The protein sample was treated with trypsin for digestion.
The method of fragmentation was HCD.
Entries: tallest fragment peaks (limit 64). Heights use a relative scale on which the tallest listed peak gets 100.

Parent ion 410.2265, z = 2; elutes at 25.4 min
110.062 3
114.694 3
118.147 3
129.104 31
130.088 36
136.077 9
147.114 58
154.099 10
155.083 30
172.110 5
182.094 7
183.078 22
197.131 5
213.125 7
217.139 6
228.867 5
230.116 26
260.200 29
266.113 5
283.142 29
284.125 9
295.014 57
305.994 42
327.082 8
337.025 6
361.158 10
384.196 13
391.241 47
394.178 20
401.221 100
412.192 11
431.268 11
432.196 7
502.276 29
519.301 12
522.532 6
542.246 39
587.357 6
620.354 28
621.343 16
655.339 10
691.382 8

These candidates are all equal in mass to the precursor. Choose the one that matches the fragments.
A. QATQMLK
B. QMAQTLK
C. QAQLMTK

Which one? A, QATQMLK.

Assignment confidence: 99%
Assigned peaks:
129.104  y1-H2O
130.088  y1-NH3
147.114  y1
172.110  a2
182.094  b2-H2O
183.078  b2-NH3
230.116  int TQ
260.200  y2
283.142  b3-H2O
284.125  b3-NH3
361.158  int TQM
391.241  y3
401.221  p-H2O++
432.196  int ATQM
502.276  y4-NH3
519.301  y4
542.246  b5-H2O
620.354  y5
691.382  y6